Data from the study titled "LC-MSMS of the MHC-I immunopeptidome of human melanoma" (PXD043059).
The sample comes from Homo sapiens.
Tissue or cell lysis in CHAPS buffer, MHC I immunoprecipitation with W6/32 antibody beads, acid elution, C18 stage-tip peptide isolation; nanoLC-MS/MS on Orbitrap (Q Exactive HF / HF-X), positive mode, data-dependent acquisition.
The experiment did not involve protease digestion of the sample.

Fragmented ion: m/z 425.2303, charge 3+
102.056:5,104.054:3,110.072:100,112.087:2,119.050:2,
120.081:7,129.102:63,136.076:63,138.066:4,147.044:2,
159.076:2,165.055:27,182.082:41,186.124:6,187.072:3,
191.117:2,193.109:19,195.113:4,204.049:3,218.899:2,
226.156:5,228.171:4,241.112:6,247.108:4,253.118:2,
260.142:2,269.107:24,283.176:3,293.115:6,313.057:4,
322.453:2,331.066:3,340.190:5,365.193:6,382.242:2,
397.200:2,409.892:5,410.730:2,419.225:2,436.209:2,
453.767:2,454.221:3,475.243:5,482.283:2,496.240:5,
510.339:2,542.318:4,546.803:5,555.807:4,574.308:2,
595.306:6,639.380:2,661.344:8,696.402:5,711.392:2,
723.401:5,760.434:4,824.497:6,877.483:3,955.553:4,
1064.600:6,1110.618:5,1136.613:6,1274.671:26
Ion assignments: 182.082 = y1 +Y, 496.240 = y4 +KGE, 595.306 = y5 +V, 723.401 = y6 +K, 410.730 = y7++ +P, 877.483 = y8 +G, 1136.613 = y10 +MK, 269.107 = b2 +HM, 397.200 = b3 +K, 454.221 = b4 +G, 340.190 = b6++ +PK, 453.767 = b8++ +VK, 482.283 = b9++ +G, 546.803 = b10++ +E, 293.115 = y2-H2O, 436.209 = b4-H2O, 760.434 = b7-H2O, 241.112 = a2, 419.225 = p-H2O+++, 159.076 = internal GE-CO, 186.124 = internal KG, 187.072 = internal GE, 226.156 = internal PK, 228.171 = internal KV, 260.142 = internal MK, 283.176 = internal KGP, 382.242 = internal GPKV, 510.339 = internal PKVKG, 639.380 = internal PKVKGE, 102.056 = immonium E, 104.054 = immonium M, 110.072 = immonium H, 136.076 = immonium Y
Likeliest peptide: HMKGPKVKGEY
How sure: confident, 99%
Could also be: none
PTMs: none
Elemental formula: C57H92N16O15S
Matched intensity: 58%
Bonds covered: 10 of 10
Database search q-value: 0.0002
Protein match: Neuroblast differentiation-associated protein AHNAK (AHNAK, Q09666)
Protein positions: 954-964